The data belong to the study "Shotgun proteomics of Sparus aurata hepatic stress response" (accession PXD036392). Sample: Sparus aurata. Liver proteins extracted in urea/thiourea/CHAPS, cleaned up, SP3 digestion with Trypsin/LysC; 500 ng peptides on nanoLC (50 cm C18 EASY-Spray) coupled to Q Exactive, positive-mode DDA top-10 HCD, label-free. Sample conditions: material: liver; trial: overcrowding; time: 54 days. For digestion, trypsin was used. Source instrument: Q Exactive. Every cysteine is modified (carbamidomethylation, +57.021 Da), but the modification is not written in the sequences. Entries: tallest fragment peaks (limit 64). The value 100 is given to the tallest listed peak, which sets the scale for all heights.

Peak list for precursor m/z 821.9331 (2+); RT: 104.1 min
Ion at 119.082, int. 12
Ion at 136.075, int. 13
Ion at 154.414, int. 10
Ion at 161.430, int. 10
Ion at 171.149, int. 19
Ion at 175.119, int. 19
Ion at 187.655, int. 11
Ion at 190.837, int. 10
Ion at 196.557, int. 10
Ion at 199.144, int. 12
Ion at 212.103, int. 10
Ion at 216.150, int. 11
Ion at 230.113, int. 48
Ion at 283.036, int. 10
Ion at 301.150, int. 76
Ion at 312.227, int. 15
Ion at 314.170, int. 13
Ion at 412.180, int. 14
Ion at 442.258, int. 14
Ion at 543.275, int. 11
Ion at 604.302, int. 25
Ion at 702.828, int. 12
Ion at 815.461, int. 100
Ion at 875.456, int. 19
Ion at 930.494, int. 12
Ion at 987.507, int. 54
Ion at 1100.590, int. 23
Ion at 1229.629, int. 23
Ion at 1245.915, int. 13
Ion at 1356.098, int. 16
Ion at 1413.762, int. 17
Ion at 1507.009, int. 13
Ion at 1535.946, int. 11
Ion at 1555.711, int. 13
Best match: TQAIEIGDPLLESTR (confident)
Modifications: none
Bond coverage: 8 of 14
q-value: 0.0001
Organism: Sparus aurata
Observed mass: 1641.852 Da
Order not fixed by the main ion series: T1-Q2, P9-T14
Identified fragments:
  175.119 y1
  212.103 b2-18
  230.113 b2
  301.150 b3
  314.170 int(AIE)
  543.275 b5
  815.461 y7
  930.494 y8
  987.507 y9
  1100.590 y10
  1229.629 y11
  1413.762 y13